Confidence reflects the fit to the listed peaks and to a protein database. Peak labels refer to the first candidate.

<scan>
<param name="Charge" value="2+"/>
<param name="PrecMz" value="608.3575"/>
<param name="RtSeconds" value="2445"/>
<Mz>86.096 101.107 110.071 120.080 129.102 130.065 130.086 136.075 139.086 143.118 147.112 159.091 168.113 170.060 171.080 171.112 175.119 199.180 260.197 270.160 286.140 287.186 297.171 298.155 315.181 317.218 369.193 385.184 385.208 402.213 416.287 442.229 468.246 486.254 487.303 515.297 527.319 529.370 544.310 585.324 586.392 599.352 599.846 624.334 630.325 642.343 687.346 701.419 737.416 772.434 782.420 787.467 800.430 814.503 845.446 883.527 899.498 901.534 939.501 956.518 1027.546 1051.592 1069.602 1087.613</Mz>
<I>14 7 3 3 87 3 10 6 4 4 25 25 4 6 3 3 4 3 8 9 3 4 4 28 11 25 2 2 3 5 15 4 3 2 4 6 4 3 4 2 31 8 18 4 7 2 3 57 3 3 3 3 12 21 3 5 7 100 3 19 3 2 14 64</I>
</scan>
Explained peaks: 147.11 -> y1 | 260.20 -> y2 | 317.22 -> y3 | 416.29 -> y4 | 529.37 -> y5 | 586.39 -> y6 | 701.42 -> y7 | 814.50 -> y8 | 901.53 -> y9 | 1087.61 -> y10 | 544.31 -> y10²⁺ | 315.18 -> b2 | 402.21 -> b3 | 515.30 -> b4 | 630.33 -> b5 | 687.35 -> b6 | 800.43 -> b7 | 899.50 -> b8 | 956.52 -> b9 | 1069.60 -> b10 | 129.10 -> y1-H2O | 130.09 -> y1-NH3 | 883.53 -> y9-H2O | 297.17 -> b2-H2O | 298.16 -> b2-NH3 | 385.18 -> b3-NH3 | 782.42 -> b7-H2O | 939.50 -> b9-NH3 | 1051.59 -> b10-H2O | 101.11 -> a1 | 287.19 -> a2 | 487.30 -> a4 | 772.43 -> a7 | 599.35 -> parent-H2O²⁺ | 599.85 -> parent-NH3²⁺ | 143.12 -> int(GI-CO) | 171.11 -> int(GI) | 286.14 -> int(LN[Deamidated]G) | 385.21 -> int(N[Deamidated]GIV) | 86.10 -> imm(L/I) | 159.09 -> imm(W)
Candidates:
1) KWSLN[Deamidated]GIVGIK - 0.99
Modifications: deamidation on N5 | Elemental formula: C57H94N14O15 | Monoisotopic mass: 1214.7023 Da | Error: -1.5 ppm | Bond coverage: 10 of 10 | Stretches of unproven order: none

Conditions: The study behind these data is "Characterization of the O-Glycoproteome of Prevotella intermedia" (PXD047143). Material from Prevotella intermedia ATCC 25611 = DSM 20706 was analysed. The sample: strain: ATCC 25611. The proteins had been digested by trypsin. The instrument in this experiment was Orbitrap Fusion Lumos.